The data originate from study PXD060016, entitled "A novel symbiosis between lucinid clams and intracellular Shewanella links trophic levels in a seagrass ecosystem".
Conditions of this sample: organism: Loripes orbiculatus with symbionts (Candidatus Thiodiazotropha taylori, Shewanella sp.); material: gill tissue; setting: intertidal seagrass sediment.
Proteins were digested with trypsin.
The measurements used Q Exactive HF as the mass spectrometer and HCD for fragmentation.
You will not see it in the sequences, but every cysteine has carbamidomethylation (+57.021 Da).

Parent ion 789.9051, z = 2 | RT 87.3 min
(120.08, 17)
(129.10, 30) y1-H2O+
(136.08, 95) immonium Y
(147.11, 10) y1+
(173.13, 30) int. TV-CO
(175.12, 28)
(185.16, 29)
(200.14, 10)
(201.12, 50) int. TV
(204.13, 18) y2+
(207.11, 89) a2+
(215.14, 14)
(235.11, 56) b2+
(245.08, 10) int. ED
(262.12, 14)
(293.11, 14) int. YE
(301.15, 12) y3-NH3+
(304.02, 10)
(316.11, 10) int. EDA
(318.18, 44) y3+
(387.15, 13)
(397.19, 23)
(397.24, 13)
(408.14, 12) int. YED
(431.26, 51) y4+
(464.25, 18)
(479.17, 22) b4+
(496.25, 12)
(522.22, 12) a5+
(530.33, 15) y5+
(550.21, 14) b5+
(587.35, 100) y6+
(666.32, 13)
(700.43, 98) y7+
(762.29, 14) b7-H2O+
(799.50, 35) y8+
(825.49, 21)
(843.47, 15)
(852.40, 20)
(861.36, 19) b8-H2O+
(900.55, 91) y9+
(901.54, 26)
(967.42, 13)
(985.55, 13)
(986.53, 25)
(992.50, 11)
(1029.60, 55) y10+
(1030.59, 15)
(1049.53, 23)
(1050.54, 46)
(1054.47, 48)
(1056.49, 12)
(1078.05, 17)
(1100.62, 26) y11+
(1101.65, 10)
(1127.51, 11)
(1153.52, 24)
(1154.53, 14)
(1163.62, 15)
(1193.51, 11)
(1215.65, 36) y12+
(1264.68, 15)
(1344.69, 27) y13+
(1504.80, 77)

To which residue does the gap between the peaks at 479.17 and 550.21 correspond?
The interval measures 71.04 and matches alanine (A), residue mass 71.04.

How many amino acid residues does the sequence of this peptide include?
15 amino acid residues.

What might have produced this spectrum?
AYEDAETVIGVINGK
Chance of being right: 99%
Runners-up: none

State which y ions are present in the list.
y1, y2, y3, y4, y5, y6, y7, y8, y9, y10, y11, y12 and y13.